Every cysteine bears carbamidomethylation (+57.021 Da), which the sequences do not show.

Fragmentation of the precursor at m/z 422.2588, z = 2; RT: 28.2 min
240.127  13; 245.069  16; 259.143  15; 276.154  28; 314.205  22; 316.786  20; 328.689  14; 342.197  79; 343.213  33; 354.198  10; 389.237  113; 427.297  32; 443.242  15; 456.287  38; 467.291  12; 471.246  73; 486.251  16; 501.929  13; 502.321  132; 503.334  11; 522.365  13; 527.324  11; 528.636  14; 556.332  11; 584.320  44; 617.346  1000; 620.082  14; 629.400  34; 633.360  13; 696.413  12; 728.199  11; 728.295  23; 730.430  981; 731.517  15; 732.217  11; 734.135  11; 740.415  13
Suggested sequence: IIDLLEK
How sure: weak
Runners-up: LIDLLEK (weak)
Peak labels, assuming the first: 276.154 = y2 | 314.205 = a3 | 342.197 = b3 | 389.237 = y3 | 502.321 = y4 | 617.346 = y5 | 730.430 = y6

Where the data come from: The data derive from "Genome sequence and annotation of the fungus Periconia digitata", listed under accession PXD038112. The sample comes from Periconia digitata. Sample details: strain: Y3 (CNCM I-4278); material: mycelium. Proteolytic enzyme: trypsin. Spectrometer: timsTOF Pro.